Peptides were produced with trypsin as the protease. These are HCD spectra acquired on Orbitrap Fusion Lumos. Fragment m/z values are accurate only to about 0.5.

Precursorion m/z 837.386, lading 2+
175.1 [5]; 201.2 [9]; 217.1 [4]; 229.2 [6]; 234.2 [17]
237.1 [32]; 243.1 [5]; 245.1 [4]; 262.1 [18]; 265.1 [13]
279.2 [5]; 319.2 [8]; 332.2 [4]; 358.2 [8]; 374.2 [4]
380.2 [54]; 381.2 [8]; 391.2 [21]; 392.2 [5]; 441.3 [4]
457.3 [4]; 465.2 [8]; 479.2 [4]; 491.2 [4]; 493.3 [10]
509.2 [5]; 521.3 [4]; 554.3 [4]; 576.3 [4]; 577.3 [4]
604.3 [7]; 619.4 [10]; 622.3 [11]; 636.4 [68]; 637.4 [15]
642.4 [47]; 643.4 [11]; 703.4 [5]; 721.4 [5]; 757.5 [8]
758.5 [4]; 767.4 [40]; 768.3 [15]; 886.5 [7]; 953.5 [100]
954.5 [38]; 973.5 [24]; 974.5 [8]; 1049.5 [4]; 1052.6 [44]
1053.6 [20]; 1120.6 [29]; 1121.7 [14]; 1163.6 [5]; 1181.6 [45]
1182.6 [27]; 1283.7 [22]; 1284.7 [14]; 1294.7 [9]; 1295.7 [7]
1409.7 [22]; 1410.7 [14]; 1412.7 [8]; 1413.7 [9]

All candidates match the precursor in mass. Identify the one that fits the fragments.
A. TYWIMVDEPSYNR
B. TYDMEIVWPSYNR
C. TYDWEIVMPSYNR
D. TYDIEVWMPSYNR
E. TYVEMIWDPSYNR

D fits best.

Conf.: 99%
Interpreted peaks: [(175.1, "y1"), (237.1, "a2"), (265.1, "b2"), (380.2, "b3"), (381.2, "b3 M+1"), (465.2, "a4"), (493.3, "b4"), (521.3, "y4-18"), (604.3, "b5-18"), (619.4, "y5-17"), (622.3, "b5"), (636.4, "y5"), (637.4, "y5 M+1"), (703.4, "b6-18"), (721.4, "b6"), (767.4, "y6"), (768.3, "y6 M+1"), (953.5, "y7"), (954.5, "y7 M+1"), (1052.6, "y8"), (1053.6, "y8 M+1"), (1163.6, "y9-18"), (1181.6, "y9"), (1182.6, "y9 M+1"), (1294.7, "y10"), (1295.7, "y10 M+1"), (1409.7, "y11"), (1410.7, "y11 M+1")]